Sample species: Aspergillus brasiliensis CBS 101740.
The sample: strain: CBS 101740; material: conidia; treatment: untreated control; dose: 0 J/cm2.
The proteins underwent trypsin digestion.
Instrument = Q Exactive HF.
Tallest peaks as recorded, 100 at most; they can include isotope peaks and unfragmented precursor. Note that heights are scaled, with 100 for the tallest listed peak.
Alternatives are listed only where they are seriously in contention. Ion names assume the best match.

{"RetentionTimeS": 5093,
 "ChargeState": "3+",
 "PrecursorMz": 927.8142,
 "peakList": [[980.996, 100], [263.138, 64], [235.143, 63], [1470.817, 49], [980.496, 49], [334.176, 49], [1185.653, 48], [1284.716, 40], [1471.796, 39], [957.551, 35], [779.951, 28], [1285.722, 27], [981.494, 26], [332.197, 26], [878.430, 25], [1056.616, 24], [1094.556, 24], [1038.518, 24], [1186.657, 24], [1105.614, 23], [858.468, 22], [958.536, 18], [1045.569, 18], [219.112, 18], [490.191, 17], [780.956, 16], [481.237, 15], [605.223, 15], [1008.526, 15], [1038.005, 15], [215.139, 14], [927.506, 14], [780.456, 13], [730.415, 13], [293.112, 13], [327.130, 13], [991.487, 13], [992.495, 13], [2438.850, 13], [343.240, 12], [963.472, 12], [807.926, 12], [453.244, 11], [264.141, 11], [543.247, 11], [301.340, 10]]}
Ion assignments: 730.415 = y6+, 858.468 = y7+ +Q, 957.551 = y8+ +V, 1056.616 = y9+ +V, 1185.653 = y10+ +E, 1284.716 = y11+ +V, 1470.817 = y12+ +W, 980.496 = y16++, 1038.005 = y17++ +D, 1094.556 = y18++ +L, 263.138 = b2+ +YV, 334.176 = b3+ +A, 481.237 = b4+ +F, 235.143 = a2+, 219.112 = internal AF, 327.130 = internal PDN, 332.197 = internal AFI, 490.191 = internal PDNY, 264.141 = b2+ isotope, 980.996 = y16++ isotope, 981.494 = y16++ 2nd isotope, 1186.657 = y10+ isotope, 1285.722 = y11+ isotope
Peptide call: YVAFILDPDNYWVEVVQNEALKR (prob. 0.99)
Theoretical neutral mass: 2780.4174 Da
Precursor mass error: +1.2 ppm
Intensity explained: 67%
Backbone bonds with an ion: 13 of 22
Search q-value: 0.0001
Protein's organism: Aspergillus brasiliensis
Precursor neutral mass: 2780.421 Da
Order not shown by the fragments: Y1-V2, P8-Y11, N18-R23